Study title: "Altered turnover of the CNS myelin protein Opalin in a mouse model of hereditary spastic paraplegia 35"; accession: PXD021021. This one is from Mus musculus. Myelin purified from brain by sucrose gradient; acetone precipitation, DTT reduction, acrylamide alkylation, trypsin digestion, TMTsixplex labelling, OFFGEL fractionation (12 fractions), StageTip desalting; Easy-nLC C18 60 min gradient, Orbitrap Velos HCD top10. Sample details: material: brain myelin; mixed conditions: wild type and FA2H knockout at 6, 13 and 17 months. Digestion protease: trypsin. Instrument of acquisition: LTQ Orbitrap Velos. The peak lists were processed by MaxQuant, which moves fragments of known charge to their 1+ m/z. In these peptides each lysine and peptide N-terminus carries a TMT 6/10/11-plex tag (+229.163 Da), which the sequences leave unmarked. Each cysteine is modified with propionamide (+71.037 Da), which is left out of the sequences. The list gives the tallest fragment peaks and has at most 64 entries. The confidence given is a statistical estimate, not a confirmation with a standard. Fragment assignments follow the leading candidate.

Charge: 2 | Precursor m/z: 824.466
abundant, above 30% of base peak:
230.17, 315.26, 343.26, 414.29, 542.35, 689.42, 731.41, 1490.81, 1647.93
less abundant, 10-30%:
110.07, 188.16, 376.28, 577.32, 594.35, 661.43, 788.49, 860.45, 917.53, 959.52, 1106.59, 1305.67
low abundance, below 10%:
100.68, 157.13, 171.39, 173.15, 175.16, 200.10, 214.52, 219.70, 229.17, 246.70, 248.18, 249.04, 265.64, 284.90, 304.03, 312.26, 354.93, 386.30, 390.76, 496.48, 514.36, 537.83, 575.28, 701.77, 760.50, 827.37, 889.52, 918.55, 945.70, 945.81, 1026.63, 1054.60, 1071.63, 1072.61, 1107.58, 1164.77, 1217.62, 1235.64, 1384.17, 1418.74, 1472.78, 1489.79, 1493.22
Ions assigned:
376.28: y1+
594.35: y2+
731.41: y3+
860.45: y4+
959.52: y5+
1106.59: y6+
343.26: b1+
414.29: b2+
542.35: b3+
689.42: b4+
788.49: b5+
917.53: b6+
1054.60: b7+
577.32: y2-NH3+
1217.62: y7-NH3+
315.26: a1+
386.30: a2+
514.36: a3+
661.43: a4+
760.50: a5+
1647.93: p+
200.10: int. AQ
110.07: immonium H
230.17: cleaved tag
Putative IDs:
- LAQFVEHW[+31.9898]K (90%)
Monoisotopic mass: 1646.9186 Da | Explained intensity: 72% | Protein: Spectrin alpha chain, non-erythrocytic 1 (Sptan1, P16546) | Protein positions: 1845-1853 | Species: Mus musculus | Residues the ladder does not order: none